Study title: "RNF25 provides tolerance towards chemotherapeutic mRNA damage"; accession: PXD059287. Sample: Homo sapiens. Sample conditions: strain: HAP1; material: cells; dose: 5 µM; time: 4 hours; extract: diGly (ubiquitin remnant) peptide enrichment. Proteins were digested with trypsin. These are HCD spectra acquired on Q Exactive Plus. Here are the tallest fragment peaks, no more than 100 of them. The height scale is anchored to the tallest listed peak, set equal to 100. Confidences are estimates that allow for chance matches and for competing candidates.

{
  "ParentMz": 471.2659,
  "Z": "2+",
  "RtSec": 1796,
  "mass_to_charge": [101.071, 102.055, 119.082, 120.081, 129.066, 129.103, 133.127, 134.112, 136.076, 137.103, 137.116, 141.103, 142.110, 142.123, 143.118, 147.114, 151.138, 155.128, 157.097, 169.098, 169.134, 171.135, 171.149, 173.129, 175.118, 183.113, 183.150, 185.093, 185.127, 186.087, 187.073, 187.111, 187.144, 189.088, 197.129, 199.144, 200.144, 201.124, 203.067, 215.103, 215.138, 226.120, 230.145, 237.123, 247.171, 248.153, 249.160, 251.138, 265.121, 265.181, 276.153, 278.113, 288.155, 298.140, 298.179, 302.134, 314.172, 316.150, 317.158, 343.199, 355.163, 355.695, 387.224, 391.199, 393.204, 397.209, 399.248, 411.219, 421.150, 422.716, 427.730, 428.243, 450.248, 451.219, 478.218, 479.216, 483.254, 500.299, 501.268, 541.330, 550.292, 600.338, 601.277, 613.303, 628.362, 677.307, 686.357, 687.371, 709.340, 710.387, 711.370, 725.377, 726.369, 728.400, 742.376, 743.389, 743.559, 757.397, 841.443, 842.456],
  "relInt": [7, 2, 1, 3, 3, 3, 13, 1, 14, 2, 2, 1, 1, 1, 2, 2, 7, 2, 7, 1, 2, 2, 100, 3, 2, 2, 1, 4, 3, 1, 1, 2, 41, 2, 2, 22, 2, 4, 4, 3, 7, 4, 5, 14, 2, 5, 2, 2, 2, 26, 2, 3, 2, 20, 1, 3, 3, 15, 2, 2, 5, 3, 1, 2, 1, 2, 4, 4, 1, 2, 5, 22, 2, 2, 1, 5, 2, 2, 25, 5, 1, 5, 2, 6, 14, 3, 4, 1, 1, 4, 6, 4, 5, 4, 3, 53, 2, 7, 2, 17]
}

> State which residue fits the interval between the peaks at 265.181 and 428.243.
The match is tyrosine (Y): gap 163.062, residue mass 163.063.

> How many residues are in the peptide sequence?
A total of 8 residues.

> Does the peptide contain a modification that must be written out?
Yes, it bears a SILAC label on K8.

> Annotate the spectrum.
{"a2": 171.149, "y6": 743.389, "y2": 265.181, "b2": 199.144, "y3": 428.243, "int(DSL-H2O)": 298.140, "y7": 842.456, "int(DSL)": 316.150, "y5": 628.362, "immonium Y": 136.076, "y1-H2O": 133.127, "y1": 151.138, "y2-NH3": 248.153, "y6-NH3": 726.369, "y4": 541.330, "int(DSLY)": 479.216, "int(SL)": 201.124, "y6-H2O": 725.377, "y3-NH3": 411.219, "int(DS)": 203.067, "int(VDS)": 302.134, "int(YN)": 278.113, "int(SL-CO)": 173.129, "int(VD)": 215.103, "b3": 314.172, "int(LYN)": 391.199, "y2-H2O": 247.171, "int(SL-H2O)": 183.113, "y1-NH3": 134.112}

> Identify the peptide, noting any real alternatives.
VVDSLYNK[+4.0251] (very high, 99%)

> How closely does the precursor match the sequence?
The computed m/z is 471.2657; the error is therefore +0.5 ppm.

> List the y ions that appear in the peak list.
y1, y2, y3, y4, y5, y6 and y7.

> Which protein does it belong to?
26S proteasome non-ATPase regulatory subunit 11 (PSMD11, O00231), residues 410 to 417.